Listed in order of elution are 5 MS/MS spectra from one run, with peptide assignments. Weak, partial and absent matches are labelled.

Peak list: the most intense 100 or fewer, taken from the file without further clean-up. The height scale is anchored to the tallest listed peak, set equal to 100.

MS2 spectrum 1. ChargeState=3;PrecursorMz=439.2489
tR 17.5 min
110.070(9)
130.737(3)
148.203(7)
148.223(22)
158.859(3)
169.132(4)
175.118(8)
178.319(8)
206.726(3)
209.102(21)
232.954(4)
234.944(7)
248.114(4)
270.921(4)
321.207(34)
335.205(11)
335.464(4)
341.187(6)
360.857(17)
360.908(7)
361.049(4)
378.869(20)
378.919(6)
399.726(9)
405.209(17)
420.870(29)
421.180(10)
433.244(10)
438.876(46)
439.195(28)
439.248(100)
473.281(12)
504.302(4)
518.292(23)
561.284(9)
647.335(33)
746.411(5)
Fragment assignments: y1 (175.118), y3 (405.209), y4 (518.292), y5 (647.335), b4 (473.281), b6^2+ (335.205), b7^2+ (399.726), precursor-H2O^3+ (433.244), precursor^3+ (439.248)
Interpretation: STRKPVELTER
P(correct): 98%
Could also be: none in contention

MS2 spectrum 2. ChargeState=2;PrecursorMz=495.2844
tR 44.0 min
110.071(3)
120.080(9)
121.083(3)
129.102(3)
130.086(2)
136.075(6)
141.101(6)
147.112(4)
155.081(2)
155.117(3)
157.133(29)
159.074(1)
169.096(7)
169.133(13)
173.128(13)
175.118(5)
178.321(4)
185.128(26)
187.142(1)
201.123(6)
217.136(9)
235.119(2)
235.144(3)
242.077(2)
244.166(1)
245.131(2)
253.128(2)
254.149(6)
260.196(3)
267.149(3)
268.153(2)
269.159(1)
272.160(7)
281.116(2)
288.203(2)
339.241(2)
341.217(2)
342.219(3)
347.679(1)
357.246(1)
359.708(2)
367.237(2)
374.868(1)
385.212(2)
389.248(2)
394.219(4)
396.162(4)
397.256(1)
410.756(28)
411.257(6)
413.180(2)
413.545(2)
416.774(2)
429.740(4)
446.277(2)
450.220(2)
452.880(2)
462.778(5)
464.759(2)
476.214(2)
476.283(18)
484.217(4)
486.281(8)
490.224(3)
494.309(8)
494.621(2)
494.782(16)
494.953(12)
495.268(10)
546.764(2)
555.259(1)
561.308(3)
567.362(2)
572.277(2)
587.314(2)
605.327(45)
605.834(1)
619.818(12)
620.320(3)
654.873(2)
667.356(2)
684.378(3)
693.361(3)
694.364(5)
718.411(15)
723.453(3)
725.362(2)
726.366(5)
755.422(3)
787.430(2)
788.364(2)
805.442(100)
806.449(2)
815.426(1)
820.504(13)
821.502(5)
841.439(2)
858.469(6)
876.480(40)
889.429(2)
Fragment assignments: y1 (175.118), y2 (288.203), y3 (389.248), y4 (476.283), y5 (605.327), y6 (718.411), y6^2+ (359.708), y7 (805.442), y8 (876.480), b2 (185.128), b3 (272.160), y5-H2O (587.314), y7-H2O (787.430), y7-H2O^2+ (394.219), y8-H2O (858.469), y8-H2O^2+ (429.740), b3-H2O (254.149), b4-H2O (367.237), a2 (157.133), a3 (244.166), precursor-H2O^2+ (486.281), int(AS) (159.074), int(SI-CO) (173.128), int(SI) (201.123), y7 isotope (806.449)
Interpretation: IASIESTLR
P(correct): 99%
Could also be: none in contention

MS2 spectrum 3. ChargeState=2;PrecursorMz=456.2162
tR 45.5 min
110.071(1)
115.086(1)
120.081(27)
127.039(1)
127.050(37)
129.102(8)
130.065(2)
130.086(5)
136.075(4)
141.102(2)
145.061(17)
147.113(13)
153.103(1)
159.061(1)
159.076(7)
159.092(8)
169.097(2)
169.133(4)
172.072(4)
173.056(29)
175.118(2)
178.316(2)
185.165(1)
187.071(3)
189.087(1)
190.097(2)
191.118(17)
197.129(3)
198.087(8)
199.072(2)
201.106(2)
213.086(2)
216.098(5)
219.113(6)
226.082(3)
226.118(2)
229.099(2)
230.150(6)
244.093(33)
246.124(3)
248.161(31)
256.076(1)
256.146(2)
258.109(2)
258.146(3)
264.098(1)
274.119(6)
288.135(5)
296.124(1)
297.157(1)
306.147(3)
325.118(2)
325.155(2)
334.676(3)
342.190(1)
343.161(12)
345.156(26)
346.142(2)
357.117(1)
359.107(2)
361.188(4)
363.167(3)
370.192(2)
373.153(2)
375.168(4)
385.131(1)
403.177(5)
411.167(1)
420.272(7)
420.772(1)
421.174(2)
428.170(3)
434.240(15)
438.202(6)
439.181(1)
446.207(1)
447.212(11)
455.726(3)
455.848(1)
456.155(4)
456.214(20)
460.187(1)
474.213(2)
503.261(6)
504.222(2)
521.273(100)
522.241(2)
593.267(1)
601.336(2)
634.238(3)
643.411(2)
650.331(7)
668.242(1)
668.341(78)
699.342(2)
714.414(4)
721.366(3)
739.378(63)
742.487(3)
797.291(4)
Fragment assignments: y1 (147.113), y2 (248.161), y3 (434.240), y4 (521.273), y5 (668.341), y5^2+ (334.676), y6 (739.378), y6^2+ (370.192), b2 (173.056), b3 (244.093), y1-H2O (129.102), y1-NH3 (130.086), y2-H2O (230.150), y4-H2O (503.261), y5-H2O (650.331), y6-H2O (721.366), y6-H2O^2+ (361.188), b3-H2O (226.082), b4-H2O (373.153), b5-H2O (460.187), a2 (145.061), a3 (216.098), precursor-H2O^2+ (447.212), precursor^2+ (456.214), int(DA-CO) (159.076), int(DA) (187.071), int(AF-CO) (191.118), int(AF) (219.113), int(SW-CO) (246.124), int(SW) (274.119), int(WT) (288.135), int(AFS) (306.147), int(SWT) (375.168), int(DAFS) (421.174), immonium F (120.081), immonium W (159.092)
Interpretation: GDAFSWTK
P(correct): 95%
Could also be: none in contention

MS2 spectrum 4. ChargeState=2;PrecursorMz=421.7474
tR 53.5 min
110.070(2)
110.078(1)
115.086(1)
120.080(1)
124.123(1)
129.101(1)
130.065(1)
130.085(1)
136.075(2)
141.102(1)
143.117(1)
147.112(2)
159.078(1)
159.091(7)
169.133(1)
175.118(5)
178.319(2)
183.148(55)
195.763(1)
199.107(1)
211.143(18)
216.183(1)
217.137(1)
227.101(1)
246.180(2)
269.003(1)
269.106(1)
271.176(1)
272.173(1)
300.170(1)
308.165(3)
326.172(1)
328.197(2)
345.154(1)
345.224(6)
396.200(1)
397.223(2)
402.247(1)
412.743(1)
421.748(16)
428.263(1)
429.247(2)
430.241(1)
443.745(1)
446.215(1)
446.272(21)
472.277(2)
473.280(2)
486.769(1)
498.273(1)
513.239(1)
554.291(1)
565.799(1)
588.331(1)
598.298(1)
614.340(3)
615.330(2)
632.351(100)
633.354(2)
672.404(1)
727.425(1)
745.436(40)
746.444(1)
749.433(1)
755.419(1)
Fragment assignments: no assignments
Interpretation: no reliable match

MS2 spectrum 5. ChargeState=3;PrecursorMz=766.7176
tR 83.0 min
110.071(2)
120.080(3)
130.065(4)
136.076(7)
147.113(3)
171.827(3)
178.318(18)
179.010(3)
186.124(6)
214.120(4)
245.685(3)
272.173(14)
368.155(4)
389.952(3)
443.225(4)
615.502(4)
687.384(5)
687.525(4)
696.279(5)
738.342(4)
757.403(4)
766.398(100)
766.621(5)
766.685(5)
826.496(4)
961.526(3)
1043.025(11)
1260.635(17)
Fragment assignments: no assignments
Interpretation: no confident match

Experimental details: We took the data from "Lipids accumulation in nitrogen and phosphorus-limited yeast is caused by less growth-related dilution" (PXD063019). Organisms in this study: Yarrowia lipolytica and Rhodotorula toruloides. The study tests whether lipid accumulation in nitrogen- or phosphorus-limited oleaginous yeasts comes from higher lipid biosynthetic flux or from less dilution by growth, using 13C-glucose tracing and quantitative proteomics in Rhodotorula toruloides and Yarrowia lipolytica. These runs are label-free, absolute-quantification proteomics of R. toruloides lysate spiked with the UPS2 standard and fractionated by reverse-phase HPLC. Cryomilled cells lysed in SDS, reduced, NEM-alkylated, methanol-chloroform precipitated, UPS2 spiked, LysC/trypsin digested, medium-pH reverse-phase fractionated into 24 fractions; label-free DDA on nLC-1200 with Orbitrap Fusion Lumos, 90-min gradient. Proteolysis was carried out with trypsin. Precursor fragmentation: HCD.